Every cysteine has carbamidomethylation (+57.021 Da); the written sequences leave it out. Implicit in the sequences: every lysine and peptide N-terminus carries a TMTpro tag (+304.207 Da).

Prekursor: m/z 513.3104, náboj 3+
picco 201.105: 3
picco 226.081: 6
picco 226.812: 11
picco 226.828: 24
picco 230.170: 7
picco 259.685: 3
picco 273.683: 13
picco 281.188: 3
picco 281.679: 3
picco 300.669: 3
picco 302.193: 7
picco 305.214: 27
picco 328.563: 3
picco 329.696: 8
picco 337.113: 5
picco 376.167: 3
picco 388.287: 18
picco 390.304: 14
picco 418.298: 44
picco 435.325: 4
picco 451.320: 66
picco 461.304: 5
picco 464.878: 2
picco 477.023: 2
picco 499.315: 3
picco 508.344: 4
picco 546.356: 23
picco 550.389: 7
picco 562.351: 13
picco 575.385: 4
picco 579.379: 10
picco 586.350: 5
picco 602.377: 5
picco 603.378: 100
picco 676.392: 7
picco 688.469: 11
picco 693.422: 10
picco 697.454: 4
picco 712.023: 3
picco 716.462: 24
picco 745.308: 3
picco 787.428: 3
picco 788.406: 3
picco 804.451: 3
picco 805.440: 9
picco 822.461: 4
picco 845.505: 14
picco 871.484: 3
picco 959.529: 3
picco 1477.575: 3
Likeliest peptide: IQGLENQK
Confidence: 99%
Modified residues: only the fixed ones | Molecular formula: C55[13C]14H118N14[15N]4O20 | Calculated mass: 1536.9121 Da | Error: -1.8 ppm | Share of listed intensity explained: 69% | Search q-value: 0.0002 | Protein match: Formyl transferase N-terminal domain-containing protein (Bd3150, Q6MIK5) | Location: 214-221
Fragment matches: 451.320 [y1+], 579.379 [y2+], 693.422 [y3+], 822.461 [y4+], 418.298 [b1+], 546.356 [b2+], 603.378 [b3+], 716.462 [b4+], 845.505 [b5+], 562.351 [y2-NH3+], 281.679 [y2-NH3++], 676.392 [y3-NH3+], 804.451 [y4-H2O+], 805.440 [y4-NH3+], 586.350 [b3-NH3+], 390.304 [a1+], 575.385 [a3+], 688.469 [a4+], 305.214 [intact tag]

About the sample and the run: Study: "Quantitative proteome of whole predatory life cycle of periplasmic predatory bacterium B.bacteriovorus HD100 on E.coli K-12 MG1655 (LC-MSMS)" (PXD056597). The specimen is from Bdellovibrio bacteriovorus HD100. Sample conditions: strain: HD100 and K-12 MG1655; material: cell pellet; genotype: wild type; medium: Ca/HEPES buffer. Protease used: trypsin. MS/MS acquired on Orbitrap Fusion Lumos.